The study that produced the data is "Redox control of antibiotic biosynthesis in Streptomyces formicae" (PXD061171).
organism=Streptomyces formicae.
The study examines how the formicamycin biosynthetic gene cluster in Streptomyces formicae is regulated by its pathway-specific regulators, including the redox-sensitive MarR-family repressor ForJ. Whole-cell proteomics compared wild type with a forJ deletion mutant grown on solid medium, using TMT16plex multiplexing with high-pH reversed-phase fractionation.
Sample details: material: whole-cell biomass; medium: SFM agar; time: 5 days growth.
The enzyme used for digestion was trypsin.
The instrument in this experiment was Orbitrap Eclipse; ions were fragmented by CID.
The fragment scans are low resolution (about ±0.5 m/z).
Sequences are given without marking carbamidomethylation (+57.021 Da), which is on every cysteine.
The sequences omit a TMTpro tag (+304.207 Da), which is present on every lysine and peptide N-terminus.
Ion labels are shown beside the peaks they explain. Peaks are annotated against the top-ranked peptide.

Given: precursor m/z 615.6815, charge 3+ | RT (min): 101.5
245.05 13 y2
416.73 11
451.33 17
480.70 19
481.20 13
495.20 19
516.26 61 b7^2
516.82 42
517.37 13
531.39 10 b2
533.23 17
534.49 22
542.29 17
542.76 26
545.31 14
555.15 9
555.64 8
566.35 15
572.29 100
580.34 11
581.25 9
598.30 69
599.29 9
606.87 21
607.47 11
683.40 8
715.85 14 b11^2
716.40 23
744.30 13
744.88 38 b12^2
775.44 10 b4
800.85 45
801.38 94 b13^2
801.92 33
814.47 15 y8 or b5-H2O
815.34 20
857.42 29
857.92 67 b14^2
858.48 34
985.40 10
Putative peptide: LLDEGQAGENVGLLL
Confidence: probable
Mods: only the fixed ones; Chemical formula: C75[13C]7H138N18[15N]2O27; Mass error: +0.6 ppm; Explained intensity: 31%; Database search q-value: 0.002; Measured neutral mass: 1844.023 Da; Termini: one end was not made by the enzyme; Stretches of unproven order: L1-L2, D3-E4, G5-A7, G8-V11